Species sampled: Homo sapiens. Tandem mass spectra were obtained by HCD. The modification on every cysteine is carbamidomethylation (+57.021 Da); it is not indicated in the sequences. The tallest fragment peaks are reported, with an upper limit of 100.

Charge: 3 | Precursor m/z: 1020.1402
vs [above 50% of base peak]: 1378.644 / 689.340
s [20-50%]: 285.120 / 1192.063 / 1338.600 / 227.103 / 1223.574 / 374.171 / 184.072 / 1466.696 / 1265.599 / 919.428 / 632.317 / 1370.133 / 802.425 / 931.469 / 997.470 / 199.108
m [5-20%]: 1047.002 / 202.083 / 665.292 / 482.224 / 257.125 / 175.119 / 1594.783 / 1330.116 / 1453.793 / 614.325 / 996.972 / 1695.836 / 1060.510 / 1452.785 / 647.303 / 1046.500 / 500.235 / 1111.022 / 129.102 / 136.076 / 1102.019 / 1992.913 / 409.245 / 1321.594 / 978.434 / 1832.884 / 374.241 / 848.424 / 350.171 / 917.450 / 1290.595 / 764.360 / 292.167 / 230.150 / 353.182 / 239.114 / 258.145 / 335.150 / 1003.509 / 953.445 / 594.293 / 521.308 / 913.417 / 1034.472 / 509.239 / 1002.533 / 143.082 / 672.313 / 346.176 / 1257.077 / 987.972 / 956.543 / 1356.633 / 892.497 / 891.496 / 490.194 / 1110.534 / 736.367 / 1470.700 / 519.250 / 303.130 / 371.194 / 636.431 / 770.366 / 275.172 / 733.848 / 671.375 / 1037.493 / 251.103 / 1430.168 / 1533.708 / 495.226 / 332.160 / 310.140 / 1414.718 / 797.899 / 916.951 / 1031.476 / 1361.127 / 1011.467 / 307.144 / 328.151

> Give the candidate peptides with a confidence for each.
[Carbamyl]-ASTPEFYQVCHTKKDYEEIGPSICR [almost certain]

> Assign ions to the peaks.
175.119 (y1), 335.150 (y2), 632.317 (y5), 689.340 (y6), 802.425 (y7), 931.469 (y8), 1060.510 (y9), 1223.574 (y10), 1338.600 (y11), 1466.696 (y12), 733.848 (y12²⁺), 1594.783 (y13), 797.899 (y13²⁺), 1695.836 (y14), 848.424 (y14²⁺), 1832.884 (y15), 916.951 (y15²⁺), 1992.913 (y16), 996.972 (y16²⁺), 1046.500 (y17²⁺), 1110.534 (y18²⁺), 1192.063 (y19²⁺), 1265.599 (y20²⁺), 1330.116 (y21²⁺), 1378.644 (y22²⁺), 919.428 (y22³⁺), 202.083 (b2), 303.130 (b3), 672.313 (y6-NH3), 1037.493 (y17-H2O²⁺), 1102.019 (y18-NH3²⁺), 1257.077 (y20-NH3²⁺), 1370.133 (y22-NH3²⁺), 184.072 (b2-H2O), 285.120 (b3-H2O), 199.108 (internal-TP), 227.103 (internal-PE), 230.150 (internal-TK), 239.114 (internal-HT), 310.140 (internal-TPE-H2O), 328.151 (internal-TPE), 374.171 (internal-PEF), 665.292 (internal-PEFYQ), 764.360 (internal-PEFYQV), 136.076 (immonium Y), 917.450 (y15²⁺ isotope), 997.470 (y16²⁺ isotope), 1047.002 (y17²⁺ isotope)